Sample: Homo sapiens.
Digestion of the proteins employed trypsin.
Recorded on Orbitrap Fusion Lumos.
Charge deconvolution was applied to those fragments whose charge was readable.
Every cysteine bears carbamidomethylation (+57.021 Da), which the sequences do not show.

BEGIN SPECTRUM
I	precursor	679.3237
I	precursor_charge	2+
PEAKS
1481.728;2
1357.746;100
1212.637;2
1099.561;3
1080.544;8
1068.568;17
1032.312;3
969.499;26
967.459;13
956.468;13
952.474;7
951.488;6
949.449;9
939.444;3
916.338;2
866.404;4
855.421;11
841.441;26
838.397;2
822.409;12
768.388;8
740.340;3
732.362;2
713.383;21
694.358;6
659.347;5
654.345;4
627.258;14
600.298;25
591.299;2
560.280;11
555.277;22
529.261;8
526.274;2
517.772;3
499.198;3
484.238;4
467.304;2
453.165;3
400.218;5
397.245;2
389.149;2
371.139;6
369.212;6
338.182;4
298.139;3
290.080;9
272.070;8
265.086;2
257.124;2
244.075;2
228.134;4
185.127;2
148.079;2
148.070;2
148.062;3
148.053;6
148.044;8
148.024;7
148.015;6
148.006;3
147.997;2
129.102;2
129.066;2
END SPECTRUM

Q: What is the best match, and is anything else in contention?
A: ECVQQLAENTR[+10.0083] [0.99]

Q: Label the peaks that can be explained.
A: 185.127 [y1], 400.218 [y3], 529.261 [y4], 600.298 [y5], 713.383 [y6], 841.441 [y7], 969.499 [y8], 1068.568 [y9], 290.080 [b2], 389.149 [b3], 951.488 [y8-H2O], 952.474 [y8-NH3], 526.274 [y9-NH3^2], 272.070 [b2-H2O], 371.139 [b3-H2O], 499.198 [b4-H2O], 627.258 [b5-H2O], 740.340 [b6-H2O]

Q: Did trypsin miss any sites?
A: None were missed.

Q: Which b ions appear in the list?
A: b2 and b3.

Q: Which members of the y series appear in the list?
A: y1, y3, y4, y5, y6, y7, y8 and y9.

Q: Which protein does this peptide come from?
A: Serine palmitoyltransferase 2 (SPTLC2, O15270), residues 437 to 447.